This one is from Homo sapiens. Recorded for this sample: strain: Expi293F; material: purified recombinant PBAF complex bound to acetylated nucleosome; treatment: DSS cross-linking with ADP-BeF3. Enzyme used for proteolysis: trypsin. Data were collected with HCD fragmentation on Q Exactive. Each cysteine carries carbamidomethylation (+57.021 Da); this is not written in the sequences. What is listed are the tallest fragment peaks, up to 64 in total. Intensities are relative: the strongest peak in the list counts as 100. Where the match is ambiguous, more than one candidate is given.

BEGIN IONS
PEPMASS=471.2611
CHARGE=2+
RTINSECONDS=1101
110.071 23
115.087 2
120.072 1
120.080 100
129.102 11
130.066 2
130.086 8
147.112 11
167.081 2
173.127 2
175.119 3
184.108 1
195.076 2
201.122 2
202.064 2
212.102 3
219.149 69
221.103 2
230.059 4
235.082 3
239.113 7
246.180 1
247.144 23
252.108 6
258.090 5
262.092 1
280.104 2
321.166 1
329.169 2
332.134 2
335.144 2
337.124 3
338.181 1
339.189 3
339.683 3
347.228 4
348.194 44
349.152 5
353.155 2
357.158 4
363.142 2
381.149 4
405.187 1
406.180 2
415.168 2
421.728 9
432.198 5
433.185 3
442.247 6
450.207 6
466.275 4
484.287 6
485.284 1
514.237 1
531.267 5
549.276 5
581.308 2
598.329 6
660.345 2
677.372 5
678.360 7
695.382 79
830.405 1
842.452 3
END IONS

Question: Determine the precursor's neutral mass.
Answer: By the relation M = (m/z − 1.00728) × 2, M is 940.508 Da.

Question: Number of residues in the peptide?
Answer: 8 residues.

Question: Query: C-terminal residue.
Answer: K (lysine).

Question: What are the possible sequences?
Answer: VFPNHTVK
Confidence: 99%
Could also be: none close

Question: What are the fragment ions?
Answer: 120.08 imm(F); 695.38 y6; 219.15 a2; 348.19 y6++; 247.14 b2; 110.07 imm(H); 129.10 y1-H2O; 147.11 y1; 421.73 y7++; 130.09 y1-NH3; 678.36 y6-NH3; 239.11 internal HT; 450.21 internal PNHT; 598.33 y5; 252.11 internal NH; 484.29 y4; 677.37 y6-H2O; 549.28 internal PNHTV; 347.23 y3; 466.28 y4-H2O; 339.68 y6-NH3++; 212.10 internal PN; 842.45 y7; 339.19 y6-H2O++; 221.10 internal HT-H2O; 173.13 internal TV-CO; 353.16 internal NHT; 201.12 internal TV; 335.14 internal NHT-H2O; 581.31 y5-NH3; 338.18 internal HTV; 246.18 y2; 184.11 internal PN-CO